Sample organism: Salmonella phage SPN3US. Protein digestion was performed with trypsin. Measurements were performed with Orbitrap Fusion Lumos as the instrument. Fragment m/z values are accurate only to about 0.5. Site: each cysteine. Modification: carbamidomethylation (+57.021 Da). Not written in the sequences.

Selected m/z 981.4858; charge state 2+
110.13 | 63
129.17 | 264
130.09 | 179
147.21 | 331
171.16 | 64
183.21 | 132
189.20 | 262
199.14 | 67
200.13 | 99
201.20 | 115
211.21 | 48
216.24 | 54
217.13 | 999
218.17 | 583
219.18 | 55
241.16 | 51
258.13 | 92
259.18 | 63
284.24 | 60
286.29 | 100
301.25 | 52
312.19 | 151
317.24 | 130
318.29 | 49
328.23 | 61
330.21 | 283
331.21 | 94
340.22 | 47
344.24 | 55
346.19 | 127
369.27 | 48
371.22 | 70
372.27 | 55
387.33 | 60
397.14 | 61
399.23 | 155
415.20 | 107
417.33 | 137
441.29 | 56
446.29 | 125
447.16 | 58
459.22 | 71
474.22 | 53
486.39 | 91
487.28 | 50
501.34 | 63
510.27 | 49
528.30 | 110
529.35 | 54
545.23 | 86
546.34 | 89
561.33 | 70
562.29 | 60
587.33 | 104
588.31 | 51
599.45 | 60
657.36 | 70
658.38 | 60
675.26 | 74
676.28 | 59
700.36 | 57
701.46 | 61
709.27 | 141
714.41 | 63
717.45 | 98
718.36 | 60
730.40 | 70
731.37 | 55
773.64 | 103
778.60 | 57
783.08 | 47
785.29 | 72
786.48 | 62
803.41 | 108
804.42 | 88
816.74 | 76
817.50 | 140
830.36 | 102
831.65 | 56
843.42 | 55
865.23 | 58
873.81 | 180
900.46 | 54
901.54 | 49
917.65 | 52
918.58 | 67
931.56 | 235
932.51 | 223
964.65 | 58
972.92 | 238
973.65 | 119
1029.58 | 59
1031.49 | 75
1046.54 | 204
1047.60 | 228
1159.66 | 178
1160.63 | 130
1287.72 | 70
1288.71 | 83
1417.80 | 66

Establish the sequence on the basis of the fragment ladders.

The neutral mass calculated from the precursor m/z 981.4858 and charge 2+ is 1960.957 Da.

y fragments, read from the C-terminus, starting with one water and one proton (19.018):
y1 147.21: +128.19 = K/Q
y3 317.24: +170.03 = a mass that would fit A + V, or G + L/I
y4 446.29: +129.05 = E
y5 561.33: +115.04 = D
y6 717.45: +156.12 = R
y7 830.36: +112.91 = L/I
y8 931.56: +101.20 = T
y9 1046.54: +114.98 = D
y10 1159.66: +113.12 = L/I
y11 1287.72: +128.06 = K/Q
The last y ion falls 674.24 short of MH+, which corresponds to an open gap

b ions read from the N-terminal end; the starting point is a proton (1.007):
b2 217.13: +216.12 = a mass that would fit D + T, or E + S
b3 330.21: +113.08 = L/I
b4 417.33: +87.12 = S
b5 546.34: +129.01 = E
b6 675.26: +128.92 = E
b7 803.41: +128.15 = K/Q
b9 1031.49: +228.08 = a mass that would fit D + L/I, or E + V, or M + P, or N + N

From these steps alone: <216.12>LSEE(K/Q)LDTLRDE<170.03>(K/Q). L = Leu or Ile.

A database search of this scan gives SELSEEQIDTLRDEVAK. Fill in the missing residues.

Gap 216.12 -> SE (216.075)
Gap 170.03 -> VA (170.106)
Whole peptide: calculated 1960.959 Da, measured 1960.957.

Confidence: 99%
Interpreted peaks:
- 217.13: b2
- 147.21: y1
- 330.21: b3
- 129.17: y1-H2O
- 189.20: a2
- 931.56: y8
- 1046.54: y9
- 873.81: y15++
- 1159.66: y10
- 399.23: b4-H2O
- 312.19: b3-H2O
- 417.33: b4
- 1160.63: y10 iso1
- 317.24: y3
- 446.29: y4
- 201.20: y2-NH3
- 528.30: b5-H2O
- 803.41: b7
- 773.64: y13++
- 830.36: y7
- 200.13: y2-H2O
- 717.45: y6
- 546.34: b5
- 1031.49: b9
- 675.26: b6
- 785.29: b7-H2O
- 1287.72: y11
- 561.33: y5
- 657.36: b6-H2O
- 199.14: b2-H2O
- 718.36: y6 iso1
- 1029.58: y9-NH3